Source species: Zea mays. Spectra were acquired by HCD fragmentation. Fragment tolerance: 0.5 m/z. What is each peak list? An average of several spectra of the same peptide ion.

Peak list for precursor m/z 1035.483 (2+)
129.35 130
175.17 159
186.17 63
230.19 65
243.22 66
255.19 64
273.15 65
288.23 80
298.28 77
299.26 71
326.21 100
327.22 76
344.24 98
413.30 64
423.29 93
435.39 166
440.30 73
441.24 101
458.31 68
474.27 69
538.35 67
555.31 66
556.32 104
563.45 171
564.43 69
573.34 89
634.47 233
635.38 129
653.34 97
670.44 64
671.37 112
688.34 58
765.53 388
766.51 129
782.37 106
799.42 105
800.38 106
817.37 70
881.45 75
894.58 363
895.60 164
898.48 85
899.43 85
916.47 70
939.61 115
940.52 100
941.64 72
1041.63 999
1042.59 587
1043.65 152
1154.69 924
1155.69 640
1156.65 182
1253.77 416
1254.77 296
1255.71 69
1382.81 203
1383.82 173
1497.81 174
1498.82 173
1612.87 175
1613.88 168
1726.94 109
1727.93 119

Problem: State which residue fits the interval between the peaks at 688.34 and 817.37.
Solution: Gap of 129.03 observed, consistent with residue mass 129.04 for glutamate (E).

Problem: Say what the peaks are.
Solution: 175.17 [y1]; 288.23 [y2]; 435.39 [y3]; 563.45 [y4]; 634.47 [y5]; 765.53 [y6]; 894.58 [y7]; 1041.63 [y8]; 1154.69 [y9]; 1253.77 [y10]; 1382.81 [y11]; 1497.81 [y12]; 1612.87 [y13]; 1726.94 [y14]; 129.35 [b2]; 273.15 [b4]; 344.24 [b5]; 458.31 [b6]; 573.34 [b7]; 688.34 [b8]; 817.37 [b9]; 916.47 [b10]; 255.19 [b4-H2O]; 326.21 [b5-H2O]; 440.30 [b6-H2O]; 441.24 [b6-NH3]; 555.31 [b7-H2O]; 556.32 [b7-NH3]; 670.44 [b8-H2O]; 671.37 [b8-NH3]; 799.42 [b9-H2O]; 800.38 [b9-NH3]; 898.48 [b10-H2O]; 899.43 [b10-NH3 or y15++]; 564.43 [y4 M+1]; 635.38 [y5 M+1]; 766.51 [y6 M+1]; 895.60 [y7 M+1]; 1042.59 [y8 M+1]; 1155.69 [y9 M+1]; 1254.77 [y10 M+1]; 1383.82 [y11 M+1]; 1498.82 [y12 M+1]; 1613.88 [y13 M+1]; 1727.93 [y14 M+1]

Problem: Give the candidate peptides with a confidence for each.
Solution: AGSGANDDEVIFEMAQFIR
Estimated probability: 99%

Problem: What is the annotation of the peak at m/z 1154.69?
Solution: m/z 1154.69 is due to y9, that is, the last 9 residues (IFEMAQFIR), charge 1+.

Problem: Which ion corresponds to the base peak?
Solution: m/z 1041.63: y8, the last 8 residues (FEMAQFIR), charge 1+.

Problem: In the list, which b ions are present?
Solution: b2, b4, b5, b6, b7, b8, b9 and b10.

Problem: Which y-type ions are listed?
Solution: y1, y2, y3, y4, y5, y6, y7, y8, y9, y10, y11, y12, y13 and y14.